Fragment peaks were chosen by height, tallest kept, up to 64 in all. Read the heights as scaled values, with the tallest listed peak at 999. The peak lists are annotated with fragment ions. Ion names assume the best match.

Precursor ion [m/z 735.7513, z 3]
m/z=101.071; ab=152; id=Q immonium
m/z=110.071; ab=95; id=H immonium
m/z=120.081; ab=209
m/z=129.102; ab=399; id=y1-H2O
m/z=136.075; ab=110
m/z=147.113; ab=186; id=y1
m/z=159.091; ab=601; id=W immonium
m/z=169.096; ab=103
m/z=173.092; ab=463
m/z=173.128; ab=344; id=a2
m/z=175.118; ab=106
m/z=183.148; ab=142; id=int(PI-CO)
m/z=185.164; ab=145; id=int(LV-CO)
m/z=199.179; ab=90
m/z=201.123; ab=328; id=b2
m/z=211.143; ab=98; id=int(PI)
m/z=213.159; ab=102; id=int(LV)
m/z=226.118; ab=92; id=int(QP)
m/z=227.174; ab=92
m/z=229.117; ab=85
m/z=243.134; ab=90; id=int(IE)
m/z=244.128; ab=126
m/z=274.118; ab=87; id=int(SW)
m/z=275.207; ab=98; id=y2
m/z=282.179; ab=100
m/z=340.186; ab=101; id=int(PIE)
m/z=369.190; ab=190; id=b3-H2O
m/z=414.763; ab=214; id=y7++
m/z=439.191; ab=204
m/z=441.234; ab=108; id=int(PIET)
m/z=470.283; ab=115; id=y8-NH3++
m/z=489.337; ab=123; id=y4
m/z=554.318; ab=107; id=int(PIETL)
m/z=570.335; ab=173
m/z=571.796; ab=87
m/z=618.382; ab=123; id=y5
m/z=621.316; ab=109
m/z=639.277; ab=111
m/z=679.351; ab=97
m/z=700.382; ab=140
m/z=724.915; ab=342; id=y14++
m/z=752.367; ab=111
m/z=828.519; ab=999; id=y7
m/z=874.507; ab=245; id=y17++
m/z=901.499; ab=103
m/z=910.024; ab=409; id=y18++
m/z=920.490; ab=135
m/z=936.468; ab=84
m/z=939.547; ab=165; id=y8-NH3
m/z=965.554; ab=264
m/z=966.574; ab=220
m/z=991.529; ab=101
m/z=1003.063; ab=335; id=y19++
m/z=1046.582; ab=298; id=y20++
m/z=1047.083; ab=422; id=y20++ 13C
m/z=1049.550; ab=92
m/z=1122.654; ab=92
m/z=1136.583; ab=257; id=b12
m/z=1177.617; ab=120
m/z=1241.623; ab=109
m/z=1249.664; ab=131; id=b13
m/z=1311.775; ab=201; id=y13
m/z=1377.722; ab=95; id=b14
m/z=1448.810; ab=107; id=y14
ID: LSWASLVHGGGALQPIETLKK (prob. 99%)
Elemental formula: C101H165N27O28 | Precursor mass error: +0.2 ppm | Bonds covered: 13 of 20 | Residues whose order the peaks leave open: S5-V7, G9-A12, P15-I16, T18-L19

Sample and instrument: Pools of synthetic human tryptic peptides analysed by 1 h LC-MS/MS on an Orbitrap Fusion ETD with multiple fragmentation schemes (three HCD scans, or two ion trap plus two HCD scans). Which fragmentation method? HCD. The peptides are synthetic standards.